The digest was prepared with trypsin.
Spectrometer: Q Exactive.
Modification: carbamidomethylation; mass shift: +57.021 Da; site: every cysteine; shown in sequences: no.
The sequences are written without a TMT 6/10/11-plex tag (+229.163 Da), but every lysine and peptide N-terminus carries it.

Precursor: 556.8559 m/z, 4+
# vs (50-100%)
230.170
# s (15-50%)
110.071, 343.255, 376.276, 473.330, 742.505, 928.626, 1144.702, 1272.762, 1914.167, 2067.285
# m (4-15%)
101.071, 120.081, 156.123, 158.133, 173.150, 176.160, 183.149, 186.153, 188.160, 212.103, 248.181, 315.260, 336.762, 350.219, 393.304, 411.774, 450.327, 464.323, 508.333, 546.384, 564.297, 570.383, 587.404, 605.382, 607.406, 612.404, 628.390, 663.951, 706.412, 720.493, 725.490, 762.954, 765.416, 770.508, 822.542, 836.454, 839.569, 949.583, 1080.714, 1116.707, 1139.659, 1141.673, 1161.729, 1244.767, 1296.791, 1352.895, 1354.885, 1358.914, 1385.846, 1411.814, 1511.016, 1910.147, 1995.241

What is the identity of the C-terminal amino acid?
K = lysine.

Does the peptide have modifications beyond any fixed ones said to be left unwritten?
No.

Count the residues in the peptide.
Its length is 13 residues.

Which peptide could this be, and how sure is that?
LKLDSEQLPLRPK
Confidence: secure, 99%

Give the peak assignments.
{"y(1) +K": 376.276, "y(2) +P": 473.330, "y(5) +PLR": 839.569, "y(7) +QL": 1080.714, "y(8) 2+ +E": 605.382, "y(9) +S": 1296.791, "y(10) +D": 1411.814, "y(10) 2+": 706.412, "y(11) 2+ +L": 762.954, "b(1) +L": 343.255, "b(4) +KLD": 928.626, "b(5) 2+ +S": 508.333, "b(6) +E": 1144.702, "b(7) +Q": 1272.762, "b(8) +L": 1385.846, "y(3)-NH3": 612.404, "y(4)-NH3": 725.490, "y(5)-NH3": 822.542, "y(5)-NH3 2+": 411.774, "a(1)": 315.260, "a(6)": 1116.707, "a(7)": 1244.767, "Imm-Q": 101.071, "cleaved tag": 230.170}

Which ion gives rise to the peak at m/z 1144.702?
m/z 1144.702 = b(6); the first 6 residues (LKLDSE), charge 1+.

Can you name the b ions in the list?
b1, b4, b5, b6, b7 and b8.

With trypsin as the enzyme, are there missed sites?
Uncut after K2; total 1.